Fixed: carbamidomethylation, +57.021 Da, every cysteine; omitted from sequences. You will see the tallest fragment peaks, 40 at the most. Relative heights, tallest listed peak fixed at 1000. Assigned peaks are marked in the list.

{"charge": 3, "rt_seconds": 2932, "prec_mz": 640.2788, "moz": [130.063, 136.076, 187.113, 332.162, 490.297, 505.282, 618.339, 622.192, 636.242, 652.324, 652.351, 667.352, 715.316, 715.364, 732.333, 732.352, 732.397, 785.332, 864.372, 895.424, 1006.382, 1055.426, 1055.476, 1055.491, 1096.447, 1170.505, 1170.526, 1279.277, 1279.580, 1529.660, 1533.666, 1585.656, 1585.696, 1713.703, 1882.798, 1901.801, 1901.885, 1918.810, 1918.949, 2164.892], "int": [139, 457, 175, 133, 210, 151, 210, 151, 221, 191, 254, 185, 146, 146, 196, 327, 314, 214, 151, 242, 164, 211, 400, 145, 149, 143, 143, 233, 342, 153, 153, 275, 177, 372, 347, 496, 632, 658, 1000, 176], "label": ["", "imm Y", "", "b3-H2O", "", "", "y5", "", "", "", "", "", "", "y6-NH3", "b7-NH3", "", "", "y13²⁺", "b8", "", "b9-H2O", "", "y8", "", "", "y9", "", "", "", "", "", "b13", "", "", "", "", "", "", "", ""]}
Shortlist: {"VSYGDNLDCYNQRPFA": "fairly high, 90%"}
Modified residues: only the fixed ones | Theoretical neutral mass: 1917.8316 Da | Mass error: -8.8 ppm | Explained intensity: 24% | Cleavages seen: 5 of 15 | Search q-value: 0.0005

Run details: The sample was prepared from Gossypium hirsutum. The sample: material: cottonseed meal protein isolate; treatment: gossypol removal (phosphoric acid in ethanol). The sample was digested using trypsin. The spectra were recorded on TripleTOF 6600.